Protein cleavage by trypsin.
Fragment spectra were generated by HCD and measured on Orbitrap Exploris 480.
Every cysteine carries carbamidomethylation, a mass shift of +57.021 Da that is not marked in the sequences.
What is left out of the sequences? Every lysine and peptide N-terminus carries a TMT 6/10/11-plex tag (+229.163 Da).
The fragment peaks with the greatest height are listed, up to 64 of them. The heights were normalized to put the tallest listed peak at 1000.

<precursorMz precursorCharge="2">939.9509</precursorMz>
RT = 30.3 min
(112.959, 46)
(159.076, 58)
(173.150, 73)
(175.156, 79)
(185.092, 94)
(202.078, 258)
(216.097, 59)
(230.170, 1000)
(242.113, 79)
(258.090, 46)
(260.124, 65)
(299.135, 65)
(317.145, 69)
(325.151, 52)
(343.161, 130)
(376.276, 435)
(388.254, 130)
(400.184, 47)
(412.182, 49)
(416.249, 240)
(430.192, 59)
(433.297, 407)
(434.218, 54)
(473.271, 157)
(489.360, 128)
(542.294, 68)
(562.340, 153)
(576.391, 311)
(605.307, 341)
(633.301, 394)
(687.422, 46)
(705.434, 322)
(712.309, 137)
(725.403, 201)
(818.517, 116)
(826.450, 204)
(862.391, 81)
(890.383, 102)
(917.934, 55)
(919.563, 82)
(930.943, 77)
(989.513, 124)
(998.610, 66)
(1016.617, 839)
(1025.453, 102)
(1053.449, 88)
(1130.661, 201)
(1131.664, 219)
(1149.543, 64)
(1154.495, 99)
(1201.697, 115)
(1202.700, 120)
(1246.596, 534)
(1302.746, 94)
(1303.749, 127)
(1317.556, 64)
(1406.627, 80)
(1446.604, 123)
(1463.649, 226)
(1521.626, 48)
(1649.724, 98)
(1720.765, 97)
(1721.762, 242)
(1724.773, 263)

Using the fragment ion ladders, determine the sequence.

The 2+ precursor at m/z 939.9509 corresponds to a neutral mass of 1877.887 Da.

From the C-terminus, the y series, with water plus one proton (19.018) as its origin:
y1 376.276: +357.258 = K(+229.16)
y2 433.297: +57.021 = G
y3 562.340: +129.043 = E
y4 725.403: +163.063 = Y
y5 826.450: +101.047 = T
y6 989.513: +163.063 = Y
y7 1149.543: +160.030 = C(+57.02)
y8 1246.596: +97.053 = P
y9 1406.627: +160.031 = C(+57.02)
y10 1463.649: +57.022 = G
The whole peptide (MH+) lies 415.25 above the last y ion, matching W with the terminal +229.16

From a start of one proton (1.007), the b ions read from the N-terminal end:
b1 416.249: +415.242 = W with the terminal +229.16
b2 473.271: +57.022 = G
b3 633.301: +160.030 = C(+57.02)
b5 890.383: +257.082 = a gap consistent with C(+57.02) + P, or E + Q
b6 1053.449: +163.066 = Y
b7 1154.495: +101.046 = T
b8 1317.556: +163.061 = Y
b9 1446.604: +129.048 = E
Final b -> MH+ less water: 414.28 = a gap consistent with G + K(+229.16)

The peptide WGCPCYTYEGK is the match, with a theoretical mass of 1877.885 Da.

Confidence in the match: almost certain
Interpreted peaks:
230.170  intact tag
258.090  internal CP
376.276  y1
388.254  a1
416.249  b1
433.297  y2
473.271  b2
562.340  y3
605.307  a3
633.301  b3
725.403  y4
826.450  y5
862.391  a5
890.383  b5
930.943  precursor-18^2
989.513  y6
1025.453  a6
1053.449  b6
1149.543  y7
1154.495  b7
1246.596  y8
1317.556  b8
1406.627  y9
1446.604  b9
1463.649  y10